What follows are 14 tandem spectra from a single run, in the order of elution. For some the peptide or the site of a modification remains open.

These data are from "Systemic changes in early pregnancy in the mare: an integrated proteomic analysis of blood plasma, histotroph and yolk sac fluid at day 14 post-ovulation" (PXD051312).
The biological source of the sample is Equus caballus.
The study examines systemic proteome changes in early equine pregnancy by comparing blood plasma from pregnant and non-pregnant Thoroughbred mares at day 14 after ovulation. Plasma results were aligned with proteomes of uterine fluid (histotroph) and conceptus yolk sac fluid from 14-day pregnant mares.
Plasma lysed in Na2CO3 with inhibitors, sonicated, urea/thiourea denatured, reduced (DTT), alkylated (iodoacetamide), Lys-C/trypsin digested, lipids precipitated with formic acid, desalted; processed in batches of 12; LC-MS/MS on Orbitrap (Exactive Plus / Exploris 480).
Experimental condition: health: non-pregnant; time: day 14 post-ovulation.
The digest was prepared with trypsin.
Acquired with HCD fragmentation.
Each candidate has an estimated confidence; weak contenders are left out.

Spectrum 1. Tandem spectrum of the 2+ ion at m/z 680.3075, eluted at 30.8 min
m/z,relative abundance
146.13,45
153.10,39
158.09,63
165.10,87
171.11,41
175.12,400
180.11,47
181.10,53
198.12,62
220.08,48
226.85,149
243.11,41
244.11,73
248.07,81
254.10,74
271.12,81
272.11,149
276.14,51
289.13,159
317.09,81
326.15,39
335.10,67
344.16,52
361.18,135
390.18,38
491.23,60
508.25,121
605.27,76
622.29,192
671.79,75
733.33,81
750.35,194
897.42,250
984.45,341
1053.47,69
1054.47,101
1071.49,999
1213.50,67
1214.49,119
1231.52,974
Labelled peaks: 175.12: y1 +R; 361.18: y3 +GE; 508.25: y4 +F; 622.29: y5 +N; 750.35: y6 +Q; 897.42: y7 +F; 984.45: y8 +S; 1071.49: y9 +S; 1231.52: y10 +C(+57.02); 289.13: b2 +KC(+57.02); 158.09: y1-NH3; 344.16: y3-NH3; 491.23: y4-NH3; 605.27: y5-NH3; 733.33: y6-NH3; 1053.47: y9-H2O; 1213.50: y10-H2O; 1214.49: y10-NH3; 271.12: b2-H2O; 272.11: b2-NH3; 671.79: precursor-NH3++; 220.08: int C(+57.02)S-CO; 243.11: int QN; 248.07: int C(+57.02)S; 276.14: int FQ; 317.09: int C(+57.02)SS-H2O; 335.10: int C(+57.02)SS; 390.18: int FQN
Candidates, best first:
* KC(+57.02)SSFQNFGER | 99%
Explained intensity: 86% | Backbone bonds with an ion: 9 of 10 | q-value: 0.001 | Taxon: Equus caballus | Measured neutral mass: 1358.600 Da | Specificity: one end was not made by the enzyme

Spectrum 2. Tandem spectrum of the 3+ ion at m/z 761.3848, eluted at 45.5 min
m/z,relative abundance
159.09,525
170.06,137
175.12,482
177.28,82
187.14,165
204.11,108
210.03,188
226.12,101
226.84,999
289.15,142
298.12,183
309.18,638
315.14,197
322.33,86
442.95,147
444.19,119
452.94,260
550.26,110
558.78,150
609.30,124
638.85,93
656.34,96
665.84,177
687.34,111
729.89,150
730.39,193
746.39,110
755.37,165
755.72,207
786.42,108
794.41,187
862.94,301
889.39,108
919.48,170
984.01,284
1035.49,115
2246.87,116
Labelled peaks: 175.12: y1 +R; 289.15: y4++ +MRD; 558.78: y9++; 609.30: y10++ +T; 665.84: y11++ +L; 729.89: y12++ +K; 794.41: y13++ +E; 862.94: y14++ +H; 919.48: y15++ +L; 984.01: y16++ +E; 315.14: b2 +WQ; 444.19: b3 +E; 889.39: y7-NH3; 550.26: y9-NH3++; 298.12: b2-NH3; 755.37: precursor-NH3+++; 159.09: imm W; 730.39: y12++ isotope
Candidates, best first:
* WQELHEKLTPLAEEMRDR as its M+1 isotope | 99%
Explained intensity: 49% | Backbone bonds with an ion: 10 of 17 | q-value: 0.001 | Taxon: Equus caballus | Measured neutral mass: 2281.133 Da (M+1 peak)

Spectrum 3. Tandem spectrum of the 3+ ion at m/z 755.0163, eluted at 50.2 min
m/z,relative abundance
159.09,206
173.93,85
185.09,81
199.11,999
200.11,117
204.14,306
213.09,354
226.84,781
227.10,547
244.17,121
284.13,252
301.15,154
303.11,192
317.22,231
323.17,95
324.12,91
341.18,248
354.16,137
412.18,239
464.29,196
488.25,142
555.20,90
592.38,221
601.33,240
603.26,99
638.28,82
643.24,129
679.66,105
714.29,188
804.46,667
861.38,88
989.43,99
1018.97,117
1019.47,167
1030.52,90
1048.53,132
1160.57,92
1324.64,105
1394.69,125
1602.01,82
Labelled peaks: 204.14: y2 +GK; 317.22: y3 +L; 464.29: y4 +F; 592.38: y5 +K; 804.46: y7 +PD; 1048.53: y9 +ED; 1394.69: y12 +AFQ; 1018.97: y18++; 227.10: b2 +PE; 638.28: b6; 1030.52: y9-H2O; 199.11: a2; 185.09: int PD-CO; 213.09: int PD; 284.13: int PDA; 303.11: int C(+57.02)AA; 341.18: int PDK; 412.18: int PDAQ; 488.25: int PDKF; 601.33: int PDKFL; 1019.47: y18++ isotope
Candidates, best first:
* PEPDAQC(+57.02)AAFQEDPDKFLGK | 90%
Explained intensity: 66% | Backbone bonds with an ion: 9 of 19 | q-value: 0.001 | Measured neutral mass: 2262.027 Da

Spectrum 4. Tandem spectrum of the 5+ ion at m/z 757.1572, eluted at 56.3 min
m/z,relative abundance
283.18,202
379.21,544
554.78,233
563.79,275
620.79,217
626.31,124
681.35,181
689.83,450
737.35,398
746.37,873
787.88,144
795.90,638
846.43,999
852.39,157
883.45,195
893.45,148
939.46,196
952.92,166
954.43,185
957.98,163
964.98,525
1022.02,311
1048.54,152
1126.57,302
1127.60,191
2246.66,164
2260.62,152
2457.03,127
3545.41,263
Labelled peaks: 379.21: y3 +FGR; 737.35: y7; 852.39: y8 +D; 689.83: y12++; 746.37: y13++ +I; 795.90: y14++ +V; 846.43: y15++ +T; 939.46: y16++ +W; 620.79: b10++
Candidates, best first:
* SAKPYRVYC(+57.02)DMTTESGGWTVIQNRQDGSVDFGR as its M+1 isotope | 90%
Explained intensity: 52% | Backbone bonds with an ion: 9 of 32 | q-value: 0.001 | Taxon: Equus caballus | Measured neutral mass: 3780.750 Da (M+1 peak)

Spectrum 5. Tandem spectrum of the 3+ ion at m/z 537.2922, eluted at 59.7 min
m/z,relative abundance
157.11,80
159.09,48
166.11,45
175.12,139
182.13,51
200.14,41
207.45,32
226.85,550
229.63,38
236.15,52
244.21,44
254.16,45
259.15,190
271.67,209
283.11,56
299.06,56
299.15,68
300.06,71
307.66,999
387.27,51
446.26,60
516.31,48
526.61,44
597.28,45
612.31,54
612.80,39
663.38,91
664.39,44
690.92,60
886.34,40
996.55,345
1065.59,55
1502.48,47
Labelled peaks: 175.12: y1 +R; 387.27: y3 +LV; 516.31: y4 +E; 663.38: y5 +F; 996.55: y8 +GYL; 157.11: b2++ +RR; 307.66: b4++ +WN(+0.98); 612.31: b9++; 597.28: b4-NH3; 299.15: b4-NH3++; 159.09: imm W
Candidates, best first:
* RRWN(+0.98)GYLFELVR | 90%
Explained intensity: 51% | Backbone bonds with an ion: 6 of 11 | Taxon: Equus caballus | Measured neutral mass: 1608.855 Da

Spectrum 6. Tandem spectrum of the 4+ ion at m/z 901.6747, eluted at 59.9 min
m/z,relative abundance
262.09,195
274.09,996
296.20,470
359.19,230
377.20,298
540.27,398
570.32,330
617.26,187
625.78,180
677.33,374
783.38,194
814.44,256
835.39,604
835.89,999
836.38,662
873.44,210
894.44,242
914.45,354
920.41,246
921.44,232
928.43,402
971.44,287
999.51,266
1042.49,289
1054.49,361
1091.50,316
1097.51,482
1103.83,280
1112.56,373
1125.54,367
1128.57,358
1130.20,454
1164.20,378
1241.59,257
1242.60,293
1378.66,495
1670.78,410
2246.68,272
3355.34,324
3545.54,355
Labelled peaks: 377.20: y3 +TEK; 540.27: y4 +Y; 677.33: y5 +H; 928.43: y7 +HN; 1112.56: y9 +AL; 1241.59: y10 +E; 1378.66: y11 +H; 920.41: y15++; 1130.20: y28+++; 814.44: b7; 1128.57: b9 +WQ; 359.19: y3-H2O; 296.20: b3-H2O; 873.44: b15-H2O++; 1242.60: y10 isotope
Candidates, best first:
* LTVETNRWQQGTTFTC(+57.02)AVMHEALHNHYTEK as its M+1 isotope | 45%
* LTVETNRWQQ(+0.98)GTTFTC(+57.02)AVMHEALHNHYTEK | 30%
The extra dalton could be deamidation or an isotope peak.
Measured neutral mass: 3602.670 Da (M+1 peak)

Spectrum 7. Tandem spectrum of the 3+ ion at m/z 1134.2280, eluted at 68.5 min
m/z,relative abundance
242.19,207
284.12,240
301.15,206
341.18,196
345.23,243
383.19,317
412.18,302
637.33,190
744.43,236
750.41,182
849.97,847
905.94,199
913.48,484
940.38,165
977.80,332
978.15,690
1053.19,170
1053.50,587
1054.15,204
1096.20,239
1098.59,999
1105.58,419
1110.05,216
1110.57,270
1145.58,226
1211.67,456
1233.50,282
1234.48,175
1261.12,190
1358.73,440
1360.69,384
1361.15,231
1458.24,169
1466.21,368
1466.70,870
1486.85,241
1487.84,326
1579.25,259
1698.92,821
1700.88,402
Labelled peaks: 345.23: y3 +VAR; 637.33: y5 +YE; 750.41: y6 +L; 913.48: y7 +Y; 1098.59: y9 +GK; 1211.67: y10 +L; 1358.73: y11 +F; 1486.85: y12 +K; 1698.92: y14 +PD; 849.97: y14++; 1110.05: y18++; 1145.58: y19++ +A; 1261.12: y21++ +C(+57.02)A; 1466.70: y25++; 1053.50: y27+++ +PE; 1096.20: y28+++ +K; 242.19: b2 +LK; 284.12: int PDA; 341.18: int PDK; 412.18: int PDAQ; 1487.84: y12 isotope
Candidates, best first:
* LKPEPDAQC(+57.02)AAFQ(+0.98)EDPDKFLGKYLYEVAR as its M+1 isotope | 70%
* LKPEPDAQC(+57.02)AAFQEDPDKFLGKYLYEVAR as its M+2 isotope | 20%
The extra dalton could be deamidation or an isotope peak.
Taxon: Equus caballus | Measured neutral mass: 3399.662 Da (M+1 peak)

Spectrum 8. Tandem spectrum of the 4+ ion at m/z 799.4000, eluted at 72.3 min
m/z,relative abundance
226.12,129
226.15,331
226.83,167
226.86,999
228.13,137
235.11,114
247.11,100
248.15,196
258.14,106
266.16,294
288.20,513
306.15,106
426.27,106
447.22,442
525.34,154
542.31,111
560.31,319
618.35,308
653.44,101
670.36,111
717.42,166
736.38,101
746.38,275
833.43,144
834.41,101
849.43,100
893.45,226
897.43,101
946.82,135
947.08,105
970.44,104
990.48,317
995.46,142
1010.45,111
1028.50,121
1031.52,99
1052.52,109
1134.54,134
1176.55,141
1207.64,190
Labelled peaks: 447.22: y4; 560.31: y5 +L; 746.38: y6 +W; 893.45: y7 +F; 1052.52: y19++; 542.31: b4; 670.36: b5 +Q; 833.43: b6 +Y; 258.14: y2-H2O; 226.12: b2-NH3; 849.43: b14-NH3++
Candidates, best first:
* KNWIQYKEGFGYLSPTGTTEFWLGNEK as its M+1 isotope | 90%
Explained intensity: 27% | Backbone bonds with an ion: 8 of 26 | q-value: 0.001 | Taxon: Equus caballus | Measured neutral mass: 3193.571 Da (M+1 peak)

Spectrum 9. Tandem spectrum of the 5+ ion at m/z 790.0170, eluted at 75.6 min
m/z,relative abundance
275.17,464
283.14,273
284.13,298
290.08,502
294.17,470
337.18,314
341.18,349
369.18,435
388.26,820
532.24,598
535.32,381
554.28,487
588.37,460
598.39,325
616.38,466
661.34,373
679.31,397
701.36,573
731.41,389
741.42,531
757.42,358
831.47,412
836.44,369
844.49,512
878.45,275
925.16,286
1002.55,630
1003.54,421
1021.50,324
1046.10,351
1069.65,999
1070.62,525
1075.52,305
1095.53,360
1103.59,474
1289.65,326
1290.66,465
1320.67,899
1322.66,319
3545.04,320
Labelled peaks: 275.17: y2 +QK; 388.26: y3 +L; 588.37: y5 +TV; 831.47: y7 +GW; 1103.59: y10 +TGN; 1289.65: y12 +DA; 1046.10: b18++; 757.42: y6-NH3; 1290.66: y22-H2O++; 369.18: b4-H2O; 532.24: b5-H2O; 679.31: b6-H2O
Candidates, best first:
* ESGLYFIKPLKAKQQFLVYC(+57.02)EIDATGNGWTVLQK as its M+1 isotope | 60%
Measured neutral mass: 3945.049 Da (M+1 peak)

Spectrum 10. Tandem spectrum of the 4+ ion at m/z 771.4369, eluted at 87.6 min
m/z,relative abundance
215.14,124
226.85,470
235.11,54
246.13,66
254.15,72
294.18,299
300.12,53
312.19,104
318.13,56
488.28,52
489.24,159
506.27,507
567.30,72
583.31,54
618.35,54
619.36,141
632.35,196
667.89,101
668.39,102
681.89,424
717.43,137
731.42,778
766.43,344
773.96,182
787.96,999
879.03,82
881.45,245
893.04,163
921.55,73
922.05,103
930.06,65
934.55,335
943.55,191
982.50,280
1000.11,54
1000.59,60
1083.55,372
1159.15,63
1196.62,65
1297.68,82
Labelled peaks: 506.27: y4; 619.36: y5 +I; 766.43: y6 +F; 881.45: y7 +D; 982.50: y8 +T; 1083.55: y9 +T; 1196.62: y10 +I; 1297.68: y11 +T; 668.39: b6; 632.35: b12++; 681.89: b13++ +V; 731.42: b14++ +V; 787.96: b15++ +L; 893.04: b17++ +PL; 943.55: b18++ +T; 1000.11: b19++ +I; 489.24: y4-NH3; 567.30: b11-NH3++; 934.55: b18-H2O++; 215.14: int LT; 235.11: int SF; 294.18: int PLT-H2O; 300.12: int TTD-H2O; 312.19: int PLT; 318.13: int TTD
Candidates, best first:
* AGRQVREPGQALVVLPLTITTDFIPSFR as its M+1 isotope | 90%
Explained intensity: 79% | Backbone bonds with an ion: 13 of 27 | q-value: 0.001 | Taxon: Equus caballus | Measured neutral mass: 3081.718 Da (M+1 peak)

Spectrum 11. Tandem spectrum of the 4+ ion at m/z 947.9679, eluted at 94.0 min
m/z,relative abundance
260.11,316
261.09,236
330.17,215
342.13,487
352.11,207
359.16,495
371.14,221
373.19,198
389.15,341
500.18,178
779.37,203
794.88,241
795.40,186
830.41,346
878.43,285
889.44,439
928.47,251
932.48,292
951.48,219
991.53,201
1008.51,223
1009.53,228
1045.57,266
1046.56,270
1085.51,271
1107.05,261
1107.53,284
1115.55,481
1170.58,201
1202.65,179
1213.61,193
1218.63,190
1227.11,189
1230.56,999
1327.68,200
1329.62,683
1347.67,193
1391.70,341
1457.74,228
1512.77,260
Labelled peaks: 373.19: b3 +LMQ; 889.44: b7; 1115.55: b9 +PE; 1230.56: b10 +D; 1329.62: b11 +V; 1457.74: b12 +K; 794.88: b13++ +M; 830.41: b14++ +A; 951.48: b16++ +LE; 1170.58: b19++ +FYK; 1227.11: b20++ +L; 1391.70: b23++ +SLE; 1008.51: b25+++ +IQ; 359.16: y3-H2O; 878.43: b15-NH3++; 1218.63: b20-NH3++; 260.11: int MQ; 261.09: int ME; 330.17: int SLE; 342.13: int PED; 371.14: int QME-H2O; 389.15: int QME
Candidates, best first:
* LMQC(+57.02)LSRPEDVKMALEFYKLSLEIQQMEQET as its M+1 isotope | 90%
Explained intensity: 65% | Backbone bonds with an ion: 13 of 30 | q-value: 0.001 | Taxon: Equus caballus | Measured neutral mass: 3787.842 Da (M+1 peak)

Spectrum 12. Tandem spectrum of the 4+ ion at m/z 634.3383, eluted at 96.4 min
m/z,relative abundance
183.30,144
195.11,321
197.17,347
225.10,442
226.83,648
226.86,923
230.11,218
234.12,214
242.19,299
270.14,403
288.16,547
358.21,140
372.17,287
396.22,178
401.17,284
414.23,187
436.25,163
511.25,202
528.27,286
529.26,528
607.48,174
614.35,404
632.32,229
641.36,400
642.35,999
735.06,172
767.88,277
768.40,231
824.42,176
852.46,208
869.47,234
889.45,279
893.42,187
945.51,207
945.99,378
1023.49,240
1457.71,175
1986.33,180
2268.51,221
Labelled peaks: 288.16: y3 +PAT; 242.19: b2 +KI; 414.23: b4 +GN(+0.98); 529.26: b5 +D; 642.35: b6 +L; 869.47: b8 +LN; 767.88: b13++; 824.42: b14++ +I; 945.51: b16++ +EL; 270.14: y3-H2O; 396.22: b4-H2O; 511.25: b5-H2O; 852.46: b8-NH3; 614.35: a6; 358.21: int KTQ; 372.17: int FSH; 401.17: int IGN(+0.98)D
Candidates, best first:
* KIGN(+0.98)DLLNFFSHFIELKTQPAT | 75%
* KIGNDLLN(+0.98)FFSHFIELKTQPAT | 10%
The site of the modification is ambiguous.
Taxon: Equus caballus | Measured neutral mass: 2533.324 Da

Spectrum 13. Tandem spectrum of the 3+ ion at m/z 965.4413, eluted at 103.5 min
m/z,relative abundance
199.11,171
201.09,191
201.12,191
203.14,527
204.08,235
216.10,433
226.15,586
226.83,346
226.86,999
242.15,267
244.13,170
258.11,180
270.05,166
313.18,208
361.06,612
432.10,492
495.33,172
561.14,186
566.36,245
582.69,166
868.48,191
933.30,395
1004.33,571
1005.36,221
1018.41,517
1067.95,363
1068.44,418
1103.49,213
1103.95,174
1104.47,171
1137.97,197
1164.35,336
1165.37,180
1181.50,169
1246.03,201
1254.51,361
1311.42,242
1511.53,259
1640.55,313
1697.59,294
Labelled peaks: 203.14: y2 +LA; 361.06: b3 +C(+39.99)C(+57.02)G; 432.10: b4 +A; 561.14: b5 +E; 933.30: b8 +DKE; 1004.33: b9 +A; 1164.35: b10 +C(+57.02); 582.69: b10++; 1311.42: b11 +F; 1511.53: b13 +AE; 1640.55: b14 +E; 1697.59: b15 +G; 1018.41: b18++ +PKL; 1067.95: b19++ +V; 1103.49: b20++ +A; 1254.51: b23++ +SSQ; 1137.97: b21-H2O++; 1181.50: b22-H2O++; 1246.03: b23-NH3++; 201.09: int AE; 216.10: int SQ; 226.15: int PK; 242.15: int QL; 244.13: int DK; 258.11: int GAE; 313.18: int QLA
Candidates, best first:
* C(+39.99)C(+57.02)GAEDKEAC(+57.02)FAEEGPKLVASSQLALA | 75%
Measured neutral mass: 2893.302 Da

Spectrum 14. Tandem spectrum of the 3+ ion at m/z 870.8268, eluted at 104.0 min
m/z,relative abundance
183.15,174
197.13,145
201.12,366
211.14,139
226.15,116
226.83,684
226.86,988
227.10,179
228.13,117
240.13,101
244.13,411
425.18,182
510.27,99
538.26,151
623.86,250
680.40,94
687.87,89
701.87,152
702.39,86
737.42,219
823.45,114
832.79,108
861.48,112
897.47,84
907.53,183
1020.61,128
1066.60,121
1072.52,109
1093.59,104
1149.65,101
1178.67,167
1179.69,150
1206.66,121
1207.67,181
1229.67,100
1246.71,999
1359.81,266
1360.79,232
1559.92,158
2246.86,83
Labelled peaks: none made
Candidates, best first: no peptide assigned
Measured neutral mass: 2609.459 Da